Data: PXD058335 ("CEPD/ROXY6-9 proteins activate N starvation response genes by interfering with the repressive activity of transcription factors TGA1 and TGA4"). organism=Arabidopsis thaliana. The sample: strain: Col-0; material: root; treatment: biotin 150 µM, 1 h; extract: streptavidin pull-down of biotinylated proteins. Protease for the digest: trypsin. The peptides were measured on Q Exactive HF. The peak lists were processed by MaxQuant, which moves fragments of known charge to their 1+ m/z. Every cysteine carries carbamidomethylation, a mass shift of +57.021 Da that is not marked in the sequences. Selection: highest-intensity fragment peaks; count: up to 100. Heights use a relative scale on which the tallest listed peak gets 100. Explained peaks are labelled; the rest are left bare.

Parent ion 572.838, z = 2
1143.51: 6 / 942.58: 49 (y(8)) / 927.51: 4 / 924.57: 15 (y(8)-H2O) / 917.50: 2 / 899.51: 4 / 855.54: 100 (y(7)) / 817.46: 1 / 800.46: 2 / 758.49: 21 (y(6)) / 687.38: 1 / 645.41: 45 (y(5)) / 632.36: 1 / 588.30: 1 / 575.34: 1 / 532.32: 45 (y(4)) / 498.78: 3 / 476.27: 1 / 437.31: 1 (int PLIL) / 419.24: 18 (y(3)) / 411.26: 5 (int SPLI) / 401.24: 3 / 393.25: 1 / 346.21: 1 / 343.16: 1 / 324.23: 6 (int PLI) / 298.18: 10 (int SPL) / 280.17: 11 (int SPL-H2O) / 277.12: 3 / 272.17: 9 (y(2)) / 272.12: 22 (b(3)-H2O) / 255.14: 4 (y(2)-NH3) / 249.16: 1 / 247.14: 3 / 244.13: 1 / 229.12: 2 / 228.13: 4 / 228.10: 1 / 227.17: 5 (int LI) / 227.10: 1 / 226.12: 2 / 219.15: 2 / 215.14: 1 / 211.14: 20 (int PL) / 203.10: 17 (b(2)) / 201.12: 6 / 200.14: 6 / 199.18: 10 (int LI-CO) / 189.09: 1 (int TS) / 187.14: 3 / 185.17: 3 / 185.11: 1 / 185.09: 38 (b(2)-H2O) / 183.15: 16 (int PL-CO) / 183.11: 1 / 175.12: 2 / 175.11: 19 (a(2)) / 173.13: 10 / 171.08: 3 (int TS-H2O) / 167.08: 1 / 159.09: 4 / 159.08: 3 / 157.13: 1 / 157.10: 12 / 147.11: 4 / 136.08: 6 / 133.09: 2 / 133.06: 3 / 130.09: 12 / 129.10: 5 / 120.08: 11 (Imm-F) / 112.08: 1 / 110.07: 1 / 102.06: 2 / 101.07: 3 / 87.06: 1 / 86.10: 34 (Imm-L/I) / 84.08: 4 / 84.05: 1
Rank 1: TTSPLILFPR (confidence 99%)
PTMs: none | Chemical formula: C54H89N13O14 | Calculated monoisotopic mass: 1143.6652 Da | Bond coverage: 7 of 9 | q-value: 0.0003 | Order not fixed by the main ion series: P9-R10